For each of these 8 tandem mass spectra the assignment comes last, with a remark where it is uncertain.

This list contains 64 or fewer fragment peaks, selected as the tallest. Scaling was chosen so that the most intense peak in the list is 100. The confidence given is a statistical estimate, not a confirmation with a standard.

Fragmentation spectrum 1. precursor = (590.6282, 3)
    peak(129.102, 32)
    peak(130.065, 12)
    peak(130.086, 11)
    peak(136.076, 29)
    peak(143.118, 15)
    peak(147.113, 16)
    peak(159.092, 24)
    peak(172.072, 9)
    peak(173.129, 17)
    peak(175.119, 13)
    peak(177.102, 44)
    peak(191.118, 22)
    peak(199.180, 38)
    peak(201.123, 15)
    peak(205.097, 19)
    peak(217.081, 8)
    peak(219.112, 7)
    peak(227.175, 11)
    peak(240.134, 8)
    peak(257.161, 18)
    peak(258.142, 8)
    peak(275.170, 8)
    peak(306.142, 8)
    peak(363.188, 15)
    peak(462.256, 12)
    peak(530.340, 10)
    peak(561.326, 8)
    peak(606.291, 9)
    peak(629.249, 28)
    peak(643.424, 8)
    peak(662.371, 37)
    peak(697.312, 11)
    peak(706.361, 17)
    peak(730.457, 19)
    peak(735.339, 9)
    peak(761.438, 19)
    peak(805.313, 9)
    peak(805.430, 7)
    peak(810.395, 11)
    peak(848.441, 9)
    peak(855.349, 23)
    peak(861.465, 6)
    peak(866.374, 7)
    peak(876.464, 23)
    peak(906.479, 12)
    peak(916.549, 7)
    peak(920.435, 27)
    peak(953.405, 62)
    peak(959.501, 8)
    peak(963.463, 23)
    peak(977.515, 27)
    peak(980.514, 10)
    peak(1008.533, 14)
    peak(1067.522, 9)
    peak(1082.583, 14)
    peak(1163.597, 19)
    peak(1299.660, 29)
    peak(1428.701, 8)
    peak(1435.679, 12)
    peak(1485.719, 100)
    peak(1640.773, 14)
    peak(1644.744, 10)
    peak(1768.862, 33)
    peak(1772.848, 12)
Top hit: GGGLGEYQFDKETLGAK
Match probability: 0.99
Modified residues: none | Explained intensity: 27% | From protein: Ferritin (NEMVEDRAFT_v1g208427, A7S8I5) | Specificity: one end was not made by the enzyme | Order not fixed by the main ion series: Y7-Q8, D10-L14, G15-A16
Fragment assignments:
m/z 129.102: y1-H2O
m/z 130.086: y1-NH3
m/z 136.076: Y immonium
m/z 147.113: y1
m/z 172.072: b3
m/z 201.123: y2-NH3
m/z 257.161: y3-H2O
m/z 258.142: y3-NH3
m/z 275.170: y3
m/z 861.465: y8
m/z 1008.533: y9
m/z 1299.660: y11
m/z 1428.701: y12
m/z 1485.719: y13

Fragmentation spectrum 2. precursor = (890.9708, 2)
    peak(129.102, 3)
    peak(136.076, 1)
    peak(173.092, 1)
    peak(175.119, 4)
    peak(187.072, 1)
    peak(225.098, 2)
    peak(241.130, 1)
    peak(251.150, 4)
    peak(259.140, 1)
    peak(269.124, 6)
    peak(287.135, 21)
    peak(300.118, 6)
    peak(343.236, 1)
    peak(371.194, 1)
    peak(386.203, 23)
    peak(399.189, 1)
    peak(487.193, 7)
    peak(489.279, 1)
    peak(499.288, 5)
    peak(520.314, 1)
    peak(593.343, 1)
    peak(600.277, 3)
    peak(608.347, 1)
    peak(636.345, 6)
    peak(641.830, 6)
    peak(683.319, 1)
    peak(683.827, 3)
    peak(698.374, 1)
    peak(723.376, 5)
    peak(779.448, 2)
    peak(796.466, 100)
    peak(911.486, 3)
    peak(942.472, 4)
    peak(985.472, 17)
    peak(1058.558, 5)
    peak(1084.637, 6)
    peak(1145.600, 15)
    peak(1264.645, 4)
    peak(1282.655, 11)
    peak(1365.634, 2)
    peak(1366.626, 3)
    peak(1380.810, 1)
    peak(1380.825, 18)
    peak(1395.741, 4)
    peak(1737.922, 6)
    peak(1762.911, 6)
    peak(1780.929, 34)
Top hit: (+43.01)-GSVVLHSFDPPITNVR
Match probability: 0.85
Competing matches: something unlisted (prob. 0.15)
Modified residues: carbamylation on the N-terminus | Explained intensity: 80% | Order not fixed by the main ion series: G1-V3, P10-I12, T13-V15
Fragment assignments:
m/z 175.119: y1
m/z 225.098: HS internal
m/z 251.150: LH internal
m/z 259.140: a3
m/z 269.124: b3-H2O
m/z 287.135: b3
m/z 386.203: b4
m/z 487.193: HSFD internal
m/z 489.279: y4
m/z 499.288: b5
m/z 608.347: a6
m/z 636.345: b6
m/z 641.830: y11 2+
m/z 698.374: y12 2+
m/z 723.376: b7
m/z 779.448: y7-NH3
m/z 796.466: y7
m/z 911.486: y8
m/z 985.472: b9
m/z 1058.558: y9
m/z 1145.600: y10
m/z 1264.645: y11-H2O
m/z 1282.655: y11
m/z 1395.741: y12
m/z 1780.929: prec

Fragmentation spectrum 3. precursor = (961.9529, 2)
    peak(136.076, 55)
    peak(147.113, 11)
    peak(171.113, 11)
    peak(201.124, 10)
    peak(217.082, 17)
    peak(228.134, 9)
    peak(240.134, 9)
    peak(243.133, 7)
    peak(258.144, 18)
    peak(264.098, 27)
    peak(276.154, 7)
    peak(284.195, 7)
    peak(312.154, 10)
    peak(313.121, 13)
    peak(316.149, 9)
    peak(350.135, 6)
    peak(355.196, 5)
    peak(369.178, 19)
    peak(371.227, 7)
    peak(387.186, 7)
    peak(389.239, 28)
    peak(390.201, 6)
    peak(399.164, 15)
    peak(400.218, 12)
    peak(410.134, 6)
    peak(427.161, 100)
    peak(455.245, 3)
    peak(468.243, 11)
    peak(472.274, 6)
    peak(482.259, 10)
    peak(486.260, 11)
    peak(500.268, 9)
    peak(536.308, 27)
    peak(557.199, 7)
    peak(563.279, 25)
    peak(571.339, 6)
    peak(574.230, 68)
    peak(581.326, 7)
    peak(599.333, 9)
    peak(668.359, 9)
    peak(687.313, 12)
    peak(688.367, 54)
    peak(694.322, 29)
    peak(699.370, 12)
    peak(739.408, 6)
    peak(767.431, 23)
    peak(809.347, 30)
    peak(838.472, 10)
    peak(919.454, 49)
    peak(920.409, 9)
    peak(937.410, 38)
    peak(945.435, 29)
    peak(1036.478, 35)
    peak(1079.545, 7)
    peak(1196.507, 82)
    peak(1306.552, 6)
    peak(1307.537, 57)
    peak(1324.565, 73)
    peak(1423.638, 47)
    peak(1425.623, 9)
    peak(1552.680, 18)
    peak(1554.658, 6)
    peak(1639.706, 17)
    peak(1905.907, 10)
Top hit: LGLSEVQC(+57.02)VQDMYN(-17.03)GVK
Match probability: 0.70
Competing matches: something unlisted (prob. 0.30)
Fragment assignments:
m/z 136.076: Y immonium
m/z 147.113: y1
m/z 171.113: b2
m/z 201.124: LS internal
m/z 217.082: SE internal
m/z 228.134: VQ internal
m/z 240.134: GLS-H2O internal
m/z 258.144: GLS internal
m/z 284.195: b3
m/z 316.149: SEV internal
m/z 371.227: b4
m/z 387.186: GLSE internal
m/z 400.218: y4
m/z 410.134: DMY internal
m/z 472.274: a5
m/z 482.259: b5-H2O
m/z 500.268: b5
m/z 563.279: y5
m/z 581.326: b6-H2O
m/z 599.333: b6
m/z 694.322: y6
m/z 809.347: y7
m/z 937.410: y8
m/z 1036.478: y9
m/z 1196.507: y10
m/z 1306.552: y11-H2O
m/z 1307.537: y11-NH3
m/z 1324.565: y11
m/z 1423.638: y12
m/z 1552.680: y13
m/z 1639.706: y14

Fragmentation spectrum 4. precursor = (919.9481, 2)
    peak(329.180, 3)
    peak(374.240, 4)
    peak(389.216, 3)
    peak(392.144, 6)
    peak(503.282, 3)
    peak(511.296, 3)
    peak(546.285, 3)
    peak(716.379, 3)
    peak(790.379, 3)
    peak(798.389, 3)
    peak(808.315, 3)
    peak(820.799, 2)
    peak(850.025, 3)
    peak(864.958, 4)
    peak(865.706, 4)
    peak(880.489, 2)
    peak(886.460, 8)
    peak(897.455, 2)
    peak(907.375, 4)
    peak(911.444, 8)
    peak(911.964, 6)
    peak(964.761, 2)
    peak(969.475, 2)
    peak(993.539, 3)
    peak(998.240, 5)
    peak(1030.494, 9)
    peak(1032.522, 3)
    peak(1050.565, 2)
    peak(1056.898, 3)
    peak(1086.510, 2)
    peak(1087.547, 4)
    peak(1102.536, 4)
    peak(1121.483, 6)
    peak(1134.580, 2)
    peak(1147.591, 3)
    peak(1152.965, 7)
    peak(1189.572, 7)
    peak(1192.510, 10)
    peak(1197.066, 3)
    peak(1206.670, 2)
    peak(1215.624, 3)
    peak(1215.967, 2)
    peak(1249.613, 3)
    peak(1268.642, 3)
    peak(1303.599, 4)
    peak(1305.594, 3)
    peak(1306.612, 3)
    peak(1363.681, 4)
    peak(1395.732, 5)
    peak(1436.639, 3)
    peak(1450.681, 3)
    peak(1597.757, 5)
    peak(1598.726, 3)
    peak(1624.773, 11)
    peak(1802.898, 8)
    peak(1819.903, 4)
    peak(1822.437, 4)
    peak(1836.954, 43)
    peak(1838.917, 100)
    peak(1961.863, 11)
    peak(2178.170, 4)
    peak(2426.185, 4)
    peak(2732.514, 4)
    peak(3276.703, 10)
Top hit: TLNFNDTFLNFDHLK
Match probability: 0.55
Competing matches: something unlisted (prob. 0.45)
Fragment assignments:
m/z 329.180: b3
m/z 886.460: y7
m/z 911.444: prec-NH3 2+
m/z 1134.580: y9
m/z 1249.613: y10
m/z 1363.681: y11
m/z 1624.773: y13

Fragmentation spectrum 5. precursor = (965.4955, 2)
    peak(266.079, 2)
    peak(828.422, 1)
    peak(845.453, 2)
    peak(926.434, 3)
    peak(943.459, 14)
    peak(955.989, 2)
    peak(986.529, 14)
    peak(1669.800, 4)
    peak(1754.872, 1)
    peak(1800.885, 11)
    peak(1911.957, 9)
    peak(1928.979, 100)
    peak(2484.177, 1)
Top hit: SVRAEREDPEWSLNIK picked at isotope +1
Match probability: 0.60
Competing matches: something unlisted (prob. 0.40)
Fragment assignments:
m/z 828.422: b7
m/z 926.434: b8-NH3
m/z 943.459: b8
m/z 955.989: prec-H2O 2+
m/z 986.529: y8
m/z 1669.800: b14
m/z 1928.979: prec

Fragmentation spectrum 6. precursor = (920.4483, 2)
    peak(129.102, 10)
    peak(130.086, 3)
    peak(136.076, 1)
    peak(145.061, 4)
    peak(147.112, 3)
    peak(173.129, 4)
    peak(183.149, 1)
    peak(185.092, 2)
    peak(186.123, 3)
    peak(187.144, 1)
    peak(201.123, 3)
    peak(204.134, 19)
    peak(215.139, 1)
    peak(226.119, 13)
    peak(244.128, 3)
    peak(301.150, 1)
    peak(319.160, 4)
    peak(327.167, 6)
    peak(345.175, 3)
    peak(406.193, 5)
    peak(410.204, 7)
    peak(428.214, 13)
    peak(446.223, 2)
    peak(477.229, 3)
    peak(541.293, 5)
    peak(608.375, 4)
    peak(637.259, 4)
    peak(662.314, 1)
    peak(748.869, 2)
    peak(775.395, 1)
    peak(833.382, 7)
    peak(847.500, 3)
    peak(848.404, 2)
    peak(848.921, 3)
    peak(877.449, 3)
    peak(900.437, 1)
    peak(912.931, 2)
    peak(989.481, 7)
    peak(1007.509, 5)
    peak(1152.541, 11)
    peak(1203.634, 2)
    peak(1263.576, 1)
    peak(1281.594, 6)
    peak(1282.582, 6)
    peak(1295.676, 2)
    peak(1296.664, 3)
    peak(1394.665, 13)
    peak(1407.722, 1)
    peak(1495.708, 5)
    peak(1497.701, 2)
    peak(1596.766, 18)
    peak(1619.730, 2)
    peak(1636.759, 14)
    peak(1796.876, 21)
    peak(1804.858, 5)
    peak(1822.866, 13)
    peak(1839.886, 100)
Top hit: KSEPVVSYREC(+57.02)VSDK(+57.02)
Match probability: 0.40
Competing matches: something unlisted (prob. 0.60)
Fragment assignments:
m/z 136.076: Y immonium
m/z 186.123: y1-H2O
m/z 204.134: y1
m/z 301.150: y2-H2O
m/z 319.160: y2
m/z 327.167: b3-H2O
m/z 345.175: b3
m/z 406.193: y3
m/z 541.293: b5
m/z 1281.594: y10-H2O
m/z 1282.582: y10-NH3
m/z 1495.708: y12
m/z 1619.730: b14-NH3
m/z 1636.759: b14
m/z 1839.886: prec

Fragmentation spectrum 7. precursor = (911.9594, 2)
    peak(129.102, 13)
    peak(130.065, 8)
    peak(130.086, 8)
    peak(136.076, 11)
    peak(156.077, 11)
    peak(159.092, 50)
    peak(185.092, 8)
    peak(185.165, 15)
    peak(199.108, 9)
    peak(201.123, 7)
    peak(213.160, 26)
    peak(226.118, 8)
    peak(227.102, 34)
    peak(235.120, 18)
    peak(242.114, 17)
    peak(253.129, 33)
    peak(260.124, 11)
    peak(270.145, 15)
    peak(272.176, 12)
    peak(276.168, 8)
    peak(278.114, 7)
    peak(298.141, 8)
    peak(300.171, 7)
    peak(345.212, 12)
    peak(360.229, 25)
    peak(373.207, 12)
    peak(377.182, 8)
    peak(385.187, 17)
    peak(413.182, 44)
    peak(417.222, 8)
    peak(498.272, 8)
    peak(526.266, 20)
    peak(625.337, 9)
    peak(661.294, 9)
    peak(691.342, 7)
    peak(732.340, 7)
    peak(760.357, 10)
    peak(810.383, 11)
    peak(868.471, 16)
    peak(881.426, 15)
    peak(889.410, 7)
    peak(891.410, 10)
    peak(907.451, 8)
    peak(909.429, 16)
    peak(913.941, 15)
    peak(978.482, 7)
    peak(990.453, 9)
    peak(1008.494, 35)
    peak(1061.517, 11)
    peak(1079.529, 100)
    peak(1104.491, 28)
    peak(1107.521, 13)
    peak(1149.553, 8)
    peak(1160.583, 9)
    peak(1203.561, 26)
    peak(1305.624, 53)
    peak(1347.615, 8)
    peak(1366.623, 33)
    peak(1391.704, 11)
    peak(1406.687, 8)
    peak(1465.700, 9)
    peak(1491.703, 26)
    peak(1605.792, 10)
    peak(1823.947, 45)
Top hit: TPHIC(+57.02)GGSVVAPEWIVT
Match probability: 0.85
Competing matches: something unlisted (prob. 0.15)
Modified residues: carbamidomethylation on C5 | Explained intensity: 38% | From protein: Peptidase S1 domain-containing protein (NEMVEDRAFT_v1g236044, A7SX50) | Specificity: one end was not made by the enzyme | Order not fixed by the main ion series: T1-P2, H3-V9, P12-E13, I15-T17
Fragment assignments:
m/z 159.092: W immonium
m/z 199.108: b2
m/z 201.123: y2-H2O
m/z 298.141: APE internal
m/z 413.182: PEW internal
m/z 526.266: PEWI internal
m/z 625.337: PEWIV internal
m/z 881.426: a9
m/z 891.410: b9-H2O
m/z 909.429: b9
m/z 1008.494: b10
m/z 1061.517: b11-H2O
m/z 1079.529: b11
m/z 1305.624: b13
m/z 1491.703: b14

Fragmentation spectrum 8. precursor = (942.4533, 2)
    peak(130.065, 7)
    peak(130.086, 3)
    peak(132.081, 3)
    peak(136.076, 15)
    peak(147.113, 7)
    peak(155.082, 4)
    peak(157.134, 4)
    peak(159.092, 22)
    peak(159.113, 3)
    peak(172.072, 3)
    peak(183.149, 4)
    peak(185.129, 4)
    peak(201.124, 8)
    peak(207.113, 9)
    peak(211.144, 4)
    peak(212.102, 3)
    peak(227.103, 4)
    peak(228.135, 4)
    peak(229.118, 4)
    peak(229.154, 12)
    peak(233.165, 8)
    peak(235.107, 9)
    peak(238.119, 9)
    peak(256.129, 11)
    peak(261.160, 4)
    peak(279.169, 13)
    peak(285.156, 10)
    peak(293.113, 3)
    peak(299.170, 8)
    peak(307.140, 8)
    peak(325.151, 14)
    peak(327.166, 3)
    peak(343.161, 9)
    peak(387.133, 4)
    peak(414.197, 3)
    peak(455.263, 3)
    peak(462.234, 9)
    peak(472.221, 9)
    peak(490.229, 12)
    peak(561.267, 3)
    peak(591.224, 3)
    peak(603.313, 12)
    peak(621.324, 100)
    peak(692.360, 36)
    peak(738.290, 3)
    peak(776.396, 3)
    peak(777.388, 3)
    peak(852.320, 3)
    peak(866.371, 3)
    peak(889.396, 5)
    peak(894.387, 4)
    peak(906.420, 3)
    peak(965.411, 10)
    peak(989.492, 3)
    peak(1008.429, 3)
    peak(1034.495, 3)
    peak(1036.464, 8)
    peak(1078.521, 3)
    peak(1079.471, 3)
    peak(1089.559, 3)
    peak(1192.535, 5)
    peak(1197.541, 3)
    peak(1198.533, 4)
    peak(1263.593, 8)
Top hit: AINPEC(+57.02)GFFGVAPGTSFL
Match probability: 0.90
Modified residues: carbamidomethylation on C6 | Explained intensity: 52% | From protein: phosphoenolpyruvate carboxykinase (GTP) (NEMVEDRAFT_v1g166171, A7S417) | Specificity: one end was not made by the enzyme | Order not fixed by the main ion series: A1-I2, P4-F8, G10-V11, P13-S16, F17-L18
Fragment assignments:
m/z 157.134: a2
m/z 185.129: b2
m/z 228.135: GVA internal
m/z 238.119: PGT-H2O internal
m/z 256.129: PGT internal
m/z 261.160: y2-H2O
m/z 279.169: y2
m/z 299.170: b3
m/z 327.166: APGT internal
m/z 343.161: PGTS internal
m/z 387.133: PEC(+57.02) internal
m/z 490.229: PGTSF internal
m/z 591.224: PEC(+57.02)GF internal
m/z 603.313: y6-H2O
m/z 621.324: y6
m/z 692.360: y7
m/z 738.290: PEC(+57.02)GFF internal
m/z 889.396: b8
m/z 1036.464: b9
m/z 1192.535: b11
m/z 1263.593: b12

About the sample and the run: Sample species: Nematostella vectensis. The enzyme used for digestion was trypsin. Spectrometer: Q Exactive. Fragment peaks have been charge-reduced to 1+ wherever their charge could be determined.